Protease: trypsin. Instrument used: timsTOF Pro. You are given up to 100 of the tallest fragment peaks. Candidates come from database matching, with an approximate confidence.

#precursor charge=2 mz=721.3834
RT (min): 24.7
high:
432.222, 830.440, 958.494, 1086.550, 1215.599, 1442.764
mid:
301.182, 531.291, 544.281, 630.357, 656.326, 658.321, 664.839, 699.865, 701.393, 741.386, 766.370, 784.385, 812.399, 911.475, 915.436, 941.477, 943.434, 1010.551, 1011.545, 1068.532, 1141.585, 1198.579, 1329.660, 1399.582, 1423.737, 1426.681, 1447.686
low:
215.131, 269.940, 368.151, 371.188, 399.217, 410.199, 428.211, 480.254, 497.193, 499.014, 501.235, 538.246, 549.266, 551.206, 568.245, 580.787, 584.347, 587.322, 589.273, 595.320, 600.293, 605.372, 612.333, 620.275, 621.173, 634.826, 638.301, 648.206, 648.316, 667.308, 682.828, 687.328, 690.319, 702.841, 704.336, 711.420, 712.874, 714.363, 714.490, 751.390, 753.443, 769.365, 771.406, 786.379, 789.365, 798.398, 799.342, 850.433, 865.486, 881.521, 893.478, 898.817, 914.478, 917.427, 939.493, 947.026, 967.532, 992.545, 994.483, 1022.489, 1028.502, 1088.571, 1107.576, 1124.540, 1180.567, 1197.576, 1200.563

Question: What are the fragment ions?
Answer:
- y3, 301.182
- y4, 432.222
- y5, 531.291
- y6, 630.357
- y7, 701.393
- y8, 830.440
- y9, 958.494
- y10, 1086.550
- y11, 1215.599
- y12^2+, 664.839
- b5, 612.333
- b6, 741.386
- b7, 812.399
- b8, 911.475
- b9, 1010.551
- b10, 1141.585
- y9-NH3, 941.477
- y10-H2O, 1068.532
- y11-H2O, 1197.576
- y11-NH3, 1198.579
- y12-NH3^2+, 656.326
- b8-H2O, 893.478
- b9-H2O, 992.545
- b10-NH3, 1124.540
- precursor-NH3^2+, 712.874
- int. LEQ, 371.188
- int. EAVV, 399.217
- int. QEAV, 428.211

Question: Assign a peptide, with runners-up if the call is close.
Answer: ILEQQEAVVMPGK
Confidence in the match: 99%

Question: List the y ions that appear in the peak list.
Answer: y3, y4, y5, y6, y7, y8, y9, y10, y11 and y12.

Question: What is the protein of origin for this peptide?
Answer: RNA polymerase II degradation factor 1 (PDIGIT_LOCUS13445, A0A9W4UQK3), residues 392 to 404.